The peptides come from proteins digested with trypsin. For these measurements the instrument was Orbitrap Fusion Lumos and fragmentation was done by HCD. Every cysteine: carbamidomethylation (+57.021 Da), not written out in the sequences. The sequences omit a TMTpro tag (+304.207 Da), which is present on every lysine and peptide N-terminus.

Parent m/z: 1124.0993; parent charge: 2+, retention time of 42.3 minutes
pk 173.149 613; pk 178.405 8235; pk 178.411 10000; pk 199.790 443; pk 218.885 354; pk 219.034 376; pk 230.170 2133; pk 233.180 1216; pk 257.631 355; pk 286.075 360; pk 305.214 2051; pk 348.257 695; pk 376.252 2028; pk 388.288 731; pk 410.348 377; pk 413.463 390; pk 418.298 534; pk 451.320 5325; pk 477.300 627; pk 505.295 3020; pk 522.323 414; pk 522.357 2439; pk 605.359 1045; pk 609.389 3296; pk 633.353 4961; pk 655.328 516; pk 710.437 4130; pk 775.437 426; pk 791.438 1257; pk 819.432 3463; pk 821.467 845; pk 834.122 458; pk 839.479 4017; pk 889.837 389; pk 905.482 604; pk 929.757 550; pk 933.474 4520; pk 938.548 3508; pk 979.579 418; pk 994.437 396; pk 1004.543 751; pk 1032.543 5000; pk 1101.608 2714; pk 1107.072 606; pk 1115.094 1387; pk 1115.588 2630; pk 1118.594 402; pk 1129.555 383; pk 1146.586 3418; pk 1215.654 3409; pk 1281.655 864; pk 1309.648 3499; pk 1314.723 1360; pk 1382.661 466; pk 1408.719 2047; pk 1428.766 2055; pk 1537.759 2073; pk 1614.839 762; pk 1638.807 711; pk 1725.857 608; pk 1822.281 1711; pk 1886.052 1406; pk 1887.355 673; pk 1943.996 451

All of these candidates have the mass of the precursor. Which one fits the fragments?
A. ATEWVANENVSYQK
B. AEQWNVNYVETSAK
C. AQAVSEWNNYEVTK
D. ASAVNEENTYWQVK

B, namely AEQWNVNYVETSAK.

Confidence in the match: confident
Annotated peaks:
305.214,whole tag
348.257,a1
376.252,b1
451.320,y1
477.300,a2
505.295,b2
522.357,y2
605.359,a3
609.389,y3
633.353,b3
710.437,y4
791.438,a4
819.432,b4
821.467,y5-18
839.479,y5
905.482,a5
933.474,b5
938.548,y6
1004.543,a6
1032.543,b6
1101.608,y7
1115.094,p-18^2
1115.588,p-17^2
1118.594,a7
1129.555,b7-17
1146.586,b7
1215.654,y8
1281.655,a8
1309.648,b8
1314.723,y9
1408.719,b9
1428.766,y10
1537.759,b10
1614.839,y11
1638.807,b11